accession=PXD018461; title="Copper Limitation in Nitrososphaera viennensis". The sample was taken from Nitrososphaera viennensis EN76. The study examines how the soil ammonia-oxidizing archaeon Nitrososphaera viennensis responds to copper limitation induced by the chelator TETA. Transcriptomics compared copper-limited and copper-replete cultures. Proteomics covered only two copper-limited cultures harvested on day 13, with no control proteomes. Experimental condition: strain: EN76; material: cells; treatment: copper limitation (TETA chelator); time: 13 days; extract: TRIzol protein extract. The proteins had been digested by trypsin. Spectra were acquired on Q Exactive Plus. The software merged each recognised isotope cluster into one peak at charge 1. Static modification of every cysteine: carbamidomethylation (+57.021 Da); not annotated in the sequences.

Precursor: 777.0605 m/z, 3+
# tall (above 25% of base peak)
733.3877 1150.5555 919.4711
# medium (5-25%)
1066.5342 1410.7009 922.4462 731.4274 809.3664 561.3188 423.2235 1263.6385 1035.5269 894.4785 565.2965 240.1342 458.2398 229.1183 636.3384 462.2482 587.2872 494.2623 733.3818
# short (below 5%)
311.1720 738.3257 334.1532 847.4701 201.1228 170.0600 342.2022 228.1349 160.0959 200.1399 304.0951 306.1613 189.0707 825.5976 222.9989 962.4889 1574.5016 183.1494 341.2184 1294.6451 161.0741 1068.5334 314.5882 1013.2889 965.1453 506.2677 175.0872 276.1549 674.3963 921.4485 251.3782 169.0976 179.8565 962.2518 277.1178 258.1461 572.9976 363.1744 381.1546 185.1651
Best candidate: GMDPSHIALIDIFWPAAAFEK, near certain, 99%
Bond coverage: 15 of 20
Protein match: DNA polymerase sliding clamp (pcn, A0A060HU81)
Position in protein: 40-60
Taxon: Nitrososphaera viennensis
Measured neutral mass: 2328.160 Da
Peaks accounted for: a(2) = 161.0741 | int(PA) = 169.0976 | b(2) = 189.0707 | int(ID-CO) = 201.1228 | int(ID) = 229.1183 | int(PAA) = 240.1342 | y(2)-H2O = 258.1461 | y(2) = 276.1549 | int(FE) = 277.1178 | b(3) = 304.0951 | int(FW-CO) = 306.1613 | int(PAAA) = 311.1720 | int(FW) = 334.1532 | int(LID) = 342.2022 | y(3) = 423.2235 | int(PAAAF) = 458.2398 | y(4) = 494.2623 | y(5) = 565.2965 | y(6) = 636.3384 | y(7) = 733.3877 | b(7) = 738.3257 | b(8) = 809.3664 | y(8) = 919.4711 | b(9) = 922.4462 | b(10) = 1035.5269 | y(9) = 1066.5342 | b(11) = 1150.5555 | b(12) = 1263.6385 | y(11) = 1294.6451 | b(13) = 1410.7009